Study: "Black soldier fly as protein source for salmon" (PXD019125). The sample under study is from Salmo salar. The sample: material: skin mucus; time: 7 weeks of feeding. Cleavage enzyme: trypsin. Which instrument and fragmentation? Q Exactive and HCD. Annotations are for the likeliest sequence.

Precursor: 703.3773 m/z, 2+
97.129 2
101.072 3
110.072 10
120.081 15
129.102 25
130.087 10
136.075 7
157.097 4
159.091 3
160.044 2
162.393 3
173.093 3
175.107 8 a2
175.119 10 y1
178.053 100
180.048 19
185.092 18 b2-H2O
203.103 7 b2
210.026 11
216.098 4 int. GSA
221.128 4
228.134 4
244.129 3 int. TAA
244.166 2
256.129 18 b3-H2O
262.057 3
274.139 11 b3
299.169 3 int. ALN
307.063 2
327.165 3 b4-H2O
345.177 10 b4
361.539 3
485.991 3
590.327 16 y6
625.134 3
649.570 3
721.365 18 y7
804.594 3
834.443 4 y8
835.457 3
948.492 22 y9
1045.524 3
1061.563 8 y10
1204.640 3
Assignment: TTAALNIMGSAISR
Estimated probability: 99%
Alternatives: none close
Chemical formula: C58H104N18O20S
Precursor mass error: +0.4 ppm
Share of listed intensity explained: 39%
Organism: Salmo salar
Precursor neutral mass: 1404.740 Da
Order taken from the database: G9-S13